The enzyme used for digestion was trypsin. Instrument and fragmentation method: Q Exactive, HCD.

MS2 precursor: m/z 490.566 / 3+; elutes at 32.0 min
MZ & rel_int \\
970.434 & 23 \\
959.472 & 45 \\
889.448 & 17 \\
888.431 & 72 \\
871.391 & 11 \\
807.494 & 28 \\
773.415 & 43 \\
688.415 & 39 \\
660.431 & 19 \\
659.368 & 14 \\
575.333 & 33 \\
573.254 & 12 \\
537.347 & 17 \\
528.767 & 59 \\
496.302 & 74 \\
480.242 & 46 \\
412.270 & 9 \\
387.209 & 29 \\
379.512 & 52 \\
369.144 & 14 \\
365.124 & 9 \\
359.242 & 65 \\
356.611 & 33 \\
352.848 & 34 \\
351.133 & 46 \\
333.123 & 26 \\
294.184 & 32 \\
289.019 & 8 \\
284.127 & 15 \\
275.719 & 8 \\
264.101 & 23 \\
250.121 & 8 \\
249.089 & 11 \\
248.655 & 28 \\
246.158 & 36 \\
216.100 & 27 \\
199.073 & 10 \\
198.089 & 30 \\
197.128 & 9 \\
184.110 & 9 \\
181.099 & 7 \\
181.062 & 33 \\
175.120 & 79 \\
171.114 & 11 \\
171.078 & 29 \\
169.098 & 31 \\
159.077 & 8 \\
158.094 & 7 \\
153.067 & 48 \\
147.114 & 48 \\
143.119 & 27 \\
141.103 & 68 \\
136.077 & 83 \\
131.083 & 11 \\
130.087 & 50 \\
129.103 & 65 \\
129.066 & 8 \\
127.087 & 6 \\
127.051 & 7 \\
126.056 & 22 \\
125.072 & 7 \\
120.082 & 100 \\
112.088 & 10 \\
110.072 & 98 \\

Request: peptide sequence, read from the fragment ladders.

Neutral precursor mass: 1468.676 Da, from m/z 490.566 at charge 3+.

y-ion ladder, read starting at the C-terminus, from H2O plus a proton (19.018):
y1 175.120: +156.102 = R
y2 246.158: +71.038 = A
y3 359.242: +113.084 = L/I
y4 496.302: +137.060 = H
y5 659.368: +163.066 = Y
y6 773.415: +114.047 = N
y7 888.431: +115.016 = D
y8 959.472: +71.041 = A
Subtract the last y ion from the whole peptide (MH+): 510.21 = an open gap

Reading, N- to C-terminus: [gap 510.21]ADNYHLAR (unresolved stretches are given as masses). Read L as L or I.

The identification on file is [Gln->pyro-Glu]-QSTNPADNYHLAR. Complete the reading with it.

[Gln->pyro-Glu]-QSTNP accounts for the 510.21 gap (calc. 510.207).
Total: 1468.670 Da calculated, 1468.676 Da from the precursor.

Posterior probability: 99%
Annotation:
H immonium: 110.072
R-17 immonium: 112.088
Y immonium: 136.077
int PA-28: 141.103
y1-17: 158.094
int PA: 169.098
a2: 171.078
y1: 175.120
b2-18: 181.062
int TN-18: 198.089
b2: 199.073
int TN: 216.100
y2: 246.158
y4^2+: 248.655
int PAD: 284.127
y3: 359.242
y6^2+: 387.209
y8^2+: 480.242
y4: 496.302
y9^2+: 528.767
y5: 659.368
y6: 773.415
y7: 888.431
y8: 959.472